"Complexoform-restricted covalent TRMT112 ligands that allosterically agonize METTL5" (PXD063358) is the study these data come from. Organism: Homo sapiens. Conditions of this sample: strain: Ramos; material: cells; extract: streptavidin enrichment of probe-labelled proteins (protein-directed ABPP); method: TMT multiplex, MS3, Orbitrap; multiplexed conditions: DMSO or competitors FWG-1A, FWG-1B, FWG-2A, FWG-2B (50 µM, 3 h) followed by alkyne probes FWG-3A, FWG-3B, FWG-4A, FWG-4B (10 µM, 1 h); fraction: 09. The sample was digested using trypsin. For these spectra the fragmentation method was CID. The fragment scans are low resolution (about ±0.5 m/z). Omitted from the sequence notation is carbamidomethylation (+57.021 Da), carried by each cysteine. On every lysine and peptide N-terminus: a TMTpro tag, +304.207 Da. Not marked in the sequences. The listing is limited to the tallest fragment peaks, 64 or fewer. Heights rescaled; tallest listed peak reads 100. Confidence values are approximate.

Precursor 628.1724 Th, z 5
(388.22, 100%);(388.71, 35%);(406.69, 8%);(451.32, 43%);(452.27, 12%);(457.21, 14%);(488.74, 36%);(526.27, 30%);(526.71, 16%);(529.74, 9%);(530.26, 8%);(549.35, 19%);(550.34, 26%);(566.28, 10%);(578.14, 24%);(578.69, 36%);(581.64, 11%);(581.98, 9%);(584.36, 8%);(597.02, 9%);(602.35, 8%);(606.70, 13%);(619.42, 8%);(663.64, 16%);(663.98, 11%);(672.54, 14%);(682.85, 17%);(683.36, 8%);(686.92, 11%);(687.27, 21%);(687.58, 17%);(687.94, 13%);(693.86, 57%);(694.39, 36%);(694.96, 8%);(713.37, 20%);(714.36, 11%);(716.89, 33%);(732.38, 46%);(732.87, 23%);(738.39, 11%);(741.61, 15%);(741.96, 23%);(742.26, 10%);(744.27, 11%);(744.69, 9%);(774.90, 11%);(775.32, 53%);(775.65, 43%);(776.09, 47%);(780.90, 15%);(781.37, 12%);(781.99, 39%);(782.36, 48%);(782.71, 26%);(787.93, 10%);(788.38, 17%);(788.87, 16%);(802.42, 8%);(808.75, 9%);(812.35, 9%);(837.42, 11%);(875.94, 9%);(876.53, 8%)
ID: IKDNGDLVLSSPSNVTLPQVK
Confidence in the match: highly likely, 90%
Modifications: only the fixed ones | Precursor mass error: -2.2 ppm | Explained intensity: 28% | Cleavages seen: 6 of 20 | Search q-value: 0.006 | Protein match: Glucocorticoid receptor (NR3C1, P04150) | Position in protein: 257-277 | Organism: Homo sapiens | Measured neutral mass: 3135.826 Da | Order not fixed by the main ion series: I1-V8, P12-L17, P18-Q19
Assigned peaks:
(388.22, 100%) <y(4)++>;(388.71, 35%) <?>;(406.69, 8%) <?>;(451.32, 43%) <y(1)>;(452.27, 12%) <y(1) isotope>;(457.21, 14%) <?>;(488.74, 36%) <?>;(526.27, 30%) <?>;(526.71, 16%) <?>;(529.74, 9%) <?>;(530.26, 8%) <?>;(549.35, 19%) <?>;(550.34, 26%) <y(2)>;(566.28, 10%) <?>;(578.14, 24%) <?>;(578.69, 36%) <?>;(581.64, 11%) <?>;(581.98, 9%) <?>;(584.36, 8%) <?>;(597.02, 9%) <?>;(602.35, 8%) <?>;(606.70, 13%) <?>;(619.42, 8%) <?>;(663.64, 16%) <?>;(663.98, 11%) <?>;(672.54, 14%) <?>;(682.85, 17%) <?>;(683.36, 8%) <?>;(686.92, 11%) <?>;(687.27, 21%) <?>;(687.58, 17%) <?>;(687.94, 13%) <?>;(693.86, 57%) <y(10)++>;(694.39, 36%) <?>;(694.96, 8%) <?>;(713.37, 20%) <?>;(714.36, 11%) <?>;(716.89, 33%) <?>;(732.38, 46%) <b(8)++>;(732.87, 23%) <?>;(738.39, 11%) <?>;(741.61, 15%) <?>;(741.96, 23%) <?>;(742.26, 10%) <?>;(744.27, 11%) <?>;(744.69, 9%) <?>;(774.90, 11%) <?>;(775.32, 53%) <y(4)>;(775.65, 43%) <?>;(776.09, 47%) <?>;(780.90, 15%) <y(12)++>;(781.37, 12%) <?>;(781.99, 39%) <?>;(782.36, 48%) <?>;(782.71, 26%) <?>;(787.93, 10%) <?>;(788.38, 17%) <?>;(788.87, 16%) <?>;(802.42, 8%) <?>;(808.75, 9%) <?>;(812.35, 9%) <?>;(837.42, 11%) <y(13)++>;(875.94, 9%) <b(11)++>;(876.53, 8%) <?>